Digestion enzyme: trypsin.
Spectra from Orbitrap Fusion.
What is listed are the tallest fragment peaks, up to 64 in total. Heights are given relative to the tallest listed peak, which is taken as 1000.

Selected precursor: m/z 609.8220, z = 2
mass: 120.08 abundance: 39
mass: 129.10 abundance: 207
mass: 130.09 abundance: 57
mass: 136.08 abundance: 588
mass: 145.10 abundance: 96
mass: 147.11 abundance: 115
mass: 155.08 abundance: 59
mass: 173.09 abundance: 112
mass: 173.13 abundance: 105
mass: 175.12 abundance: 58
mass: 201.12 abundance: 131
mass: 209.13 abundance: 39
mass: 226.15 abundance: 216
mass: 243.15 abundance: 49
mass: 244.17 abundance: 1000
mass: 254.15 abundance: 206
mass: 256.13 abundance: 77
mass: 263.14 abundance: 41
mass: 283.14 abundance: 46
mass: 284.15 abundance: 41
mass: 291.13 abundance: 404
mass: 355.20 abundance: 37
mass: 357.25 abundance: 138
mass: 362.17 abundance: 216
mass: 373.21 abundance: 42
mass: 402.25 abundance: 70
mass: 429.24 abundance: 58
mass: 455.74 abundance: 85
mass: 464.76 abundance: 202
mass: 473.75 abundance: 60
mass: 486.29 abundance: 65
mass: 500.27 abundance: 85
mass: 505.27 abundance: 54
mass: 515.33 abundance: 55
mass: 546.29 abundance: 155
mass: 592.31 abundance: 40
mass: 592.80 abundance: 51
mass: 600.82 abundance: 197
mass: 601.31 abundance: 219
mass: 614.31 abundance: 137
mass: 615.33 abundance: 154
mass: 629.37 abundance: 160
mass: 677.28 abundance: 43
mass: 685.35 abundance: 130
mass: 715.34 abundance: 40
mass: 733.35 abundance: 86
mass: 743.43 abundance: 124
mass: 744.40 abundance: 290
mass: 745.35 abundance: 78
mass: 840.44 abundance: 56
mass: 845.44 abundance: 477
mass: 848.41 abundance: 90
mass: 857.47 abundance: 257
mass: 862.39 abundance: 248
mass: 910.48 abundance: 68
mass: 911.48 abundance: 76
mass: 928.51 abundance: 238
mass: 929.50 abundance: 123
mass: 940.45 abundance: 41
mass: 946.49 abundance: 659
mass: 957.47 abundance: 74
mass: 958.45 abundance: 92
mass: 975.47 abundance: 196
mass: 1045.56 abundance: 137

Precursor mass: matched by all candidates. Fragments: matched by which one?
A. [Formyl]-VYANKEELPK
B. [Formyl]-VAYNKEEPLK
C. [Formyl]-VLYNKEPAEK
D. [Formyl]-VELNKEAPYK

A, [Formyl]-VYANKEELPK. Matched b and y ions by option: 16 for A, 11 for B, 2 for C and 2 for D.

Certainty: 0.85
Peak assignments:
y1: 147.11
y2: 244.17
y3: 357.25
y4: 486.29
y5: 615.33
y6: 743.43
y7: 857.47
y7²⁺: 429.24
y8: 928.51
y8²⁺: 464.76
y9²⁺: 546.29
b2: 291.13
b3: 362.17
b6: 733.35
b7: 862.39
b8: 975.47
y1-H2O: 129.10
y1-NH3: 130.09
y2-H2O: 226.15
y7-NH3: 840.44
y8-NH3: 911.48
b6-H2O: 715.34
b8-H2O: 957.47
b8-NH3: 958.45
a2: 263.14
p-H2O²⁺: 600.82
p-NH3²⁺: 601.31
internal-NK: 243.15
internal-KEEL: 500.27
immonium Y: 136.08